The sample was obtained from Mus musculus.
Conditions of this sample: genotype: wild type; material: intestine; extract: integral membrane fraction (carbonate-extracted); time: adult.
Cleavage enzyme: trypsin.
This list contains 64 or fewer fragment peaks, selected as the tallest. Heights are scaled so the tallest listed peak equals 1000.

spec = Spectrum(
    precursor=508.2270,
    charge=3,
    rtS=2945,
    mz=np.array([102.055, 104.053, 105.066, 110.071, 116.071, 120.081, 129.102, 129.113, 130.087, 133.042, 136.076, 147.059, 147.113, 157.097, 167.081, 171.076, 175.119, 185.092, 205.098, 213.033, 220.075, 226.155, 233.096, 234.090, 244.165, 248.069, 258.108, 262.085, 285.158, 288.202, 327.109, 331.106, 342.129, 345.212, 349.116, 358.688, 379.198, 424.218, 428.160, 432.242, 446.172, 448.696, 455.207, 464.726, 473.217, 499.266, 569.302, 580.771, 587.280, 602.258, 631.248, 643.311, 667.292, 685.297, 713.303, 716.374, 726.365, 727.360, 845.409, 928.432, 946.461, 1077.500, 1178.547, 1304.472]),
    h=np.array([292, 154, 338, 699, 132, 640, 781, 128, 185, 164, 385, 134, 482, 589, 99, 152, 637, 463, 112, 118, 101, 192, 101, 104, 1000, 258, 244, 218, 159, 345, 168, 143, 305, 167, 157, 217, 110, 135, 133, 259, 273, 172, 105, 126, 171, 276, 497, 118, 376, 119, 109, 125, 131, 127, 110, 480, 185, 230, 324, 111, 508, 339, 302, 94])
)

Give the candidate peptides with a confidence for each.
PSC[Carbamidomethyl]TMTEFHSTPK, high, 99%

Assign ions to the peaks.
y1	147.11
y2	244.17
y3	345.21
y4	432.24
y5	569.30
y5^2	285.16
y6	716.37
y6^2	358.69
y7	845.41
y8	946.46
y9	1077.50
y10	1178.55
y12^2	713.30
b2	185.09
b4	446.17
y1-18	129.10
y1-17	130.09
y2-18	226.16
y8-18^2	464.73
y10-18^2	580.77
b2-18	167.08
b3-18	327.11
b4-18	428.16
b11-18^2	631.25
a2	157.10
internal-TM-28	205.10
internal-SC[Carbamidomethyl]-28	220.08
internal-TM	233.10
internal-C[Carbamidomethyl]T-28	234.09
internal-SC[Carbamidomethyl]	248.07
internal-C[Carbamidomethyl]T	262.09
internal-SC[Carbamidomethyl]T-18	331.11
internal-SC[Carbamidomethyl]T	349.12
immonium E	102.06
immonium M	104.05
immonium H	110.07
immonium F	120.08
immonium C(cam)	133.04

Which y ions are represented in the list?
y1, y2, y3, y4, y5, y6, y7, y8, y9, y10 and y12.

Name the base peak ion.
m/z 244.165 = y2; the last 2 residues (PK), charge 1+.

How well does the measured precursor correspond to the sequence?
Theoretical m/z = 508.2270, thus error = 0.0 ppm.